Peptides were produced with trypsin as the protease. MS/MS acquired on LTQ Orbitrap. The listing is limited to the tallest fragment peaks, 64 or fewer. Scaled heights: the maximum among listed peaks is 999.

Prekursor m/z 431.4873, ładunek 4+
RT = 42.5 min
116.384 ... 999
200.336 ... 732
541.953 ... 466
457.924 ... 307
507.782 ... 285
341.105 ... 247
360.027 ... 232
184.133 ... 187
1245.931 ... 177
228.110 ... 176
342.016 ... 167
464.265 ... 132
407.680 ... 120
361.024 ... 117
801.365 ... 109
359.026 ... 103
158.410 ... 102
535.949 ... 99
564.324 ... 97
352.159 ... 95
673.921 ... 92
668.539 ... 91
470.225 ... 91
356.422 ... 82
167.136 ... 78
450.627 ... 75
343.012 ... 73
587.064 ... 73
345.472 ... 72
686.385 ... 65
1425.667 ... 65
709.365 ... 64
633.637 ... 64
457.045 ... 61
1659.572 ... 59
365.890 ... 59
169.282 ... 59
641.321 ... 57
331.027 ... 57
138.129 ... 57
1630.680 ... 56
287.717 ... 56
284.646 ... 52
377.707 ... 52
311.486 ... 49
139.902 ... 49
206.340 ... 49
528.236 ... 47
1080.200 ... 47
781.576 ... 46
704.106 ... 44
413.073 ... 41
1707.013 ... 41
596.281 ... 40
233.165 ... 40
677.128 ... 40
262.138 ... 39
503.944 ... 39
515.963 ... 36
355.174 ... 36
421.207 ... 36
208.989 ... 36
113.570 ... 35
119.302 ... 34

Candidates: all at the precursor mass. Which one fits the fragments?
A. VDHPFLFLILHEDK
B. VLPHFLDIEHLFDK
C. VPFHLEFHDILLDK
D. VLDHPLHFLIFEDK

Best fit: A
Ion types: b and y; matched: 12 for A, 2 for B, 2 for C and 2 for D.

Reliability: high, 99%
Annotated peaks: 541.953: y_13(3+) | 457.924: y_11(3+) | 507.782: y_8(2+) | 564.324: y_9(2+) | 352.159: b_3 | 686.385: y_11(2+) | 709.365: b_6 | 641.321: y_5 | 377.707: y_6(2+) | 528.236: y_4 | 596.281: b_5 | 262.138: y_2